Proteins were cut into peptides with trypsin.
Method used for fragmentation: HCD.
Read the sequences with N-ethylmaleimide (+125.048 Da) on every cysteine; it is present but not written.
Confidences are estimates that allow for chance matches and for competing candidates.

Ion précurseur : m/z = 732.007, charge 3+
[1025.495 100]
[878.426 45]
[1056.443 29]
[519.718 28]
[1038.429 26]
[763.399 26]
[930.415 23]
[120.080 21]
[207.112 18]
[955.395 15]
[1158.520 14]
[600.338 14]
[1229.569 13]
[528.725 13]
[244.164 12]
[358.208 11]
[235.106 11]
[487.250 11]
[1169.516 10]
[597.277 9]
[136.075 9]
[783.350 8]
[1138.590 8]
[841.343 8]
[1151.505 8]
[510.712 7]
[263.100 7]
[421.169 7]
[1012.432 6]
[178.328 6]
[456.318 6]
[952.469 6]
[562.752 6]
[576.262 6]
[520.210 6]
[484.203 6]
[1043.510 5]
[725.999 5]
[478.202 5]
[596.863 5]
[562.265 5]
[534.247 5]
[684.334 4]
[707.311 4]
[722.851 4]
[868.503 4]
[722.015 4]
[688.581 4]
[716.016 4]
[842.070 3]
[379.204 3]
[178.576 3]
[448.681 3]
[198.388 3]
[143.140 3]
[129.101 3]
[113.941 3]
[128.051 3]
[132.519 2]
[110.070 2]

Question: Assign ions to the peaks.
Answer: 244.164 y2+ +PK, 358.208 y3+ +N, 487.250 y4+ +E, 600.338 y5+ +L, 763.399 y6+ +Y, 878.426 y7+ +D, 1025.495 y8+ +F, 1138.590 y9+ +L, 379.204 b4+, 597.277 b5+ +W(+31.99), 841.343 b7+ +DE, 955.395 b8+ +N, 478.202 b8++, 1056.443 b9+ +T, 528.725 b9++, 1169.516 b10+ +L, 1038.429 b9-H2O+, 519.718 b9-H2O++, 520.210 b9-NH3++, 1151.505 b10-H2O+, 576.262 b10-H2O++, 707.311 b12-H2O++, 725.999 p-H2O+++, 235.106 int. FD-CO, 263.100 int. FD, 110.070 H immonium, 120.080 F immonium, 136.075 Y immonium

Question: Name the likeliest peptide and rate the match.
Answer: AAVHW(+31.99)DENTLFDYLENPK (probable)

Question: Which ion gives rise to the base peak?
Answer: The ion y8+ gives the peak at m/z 1025.495; it corresponds to the last 8 residues (FDYLENPK), charge 1+.

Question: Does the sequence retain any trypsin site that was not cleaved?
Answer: The peptide contains none.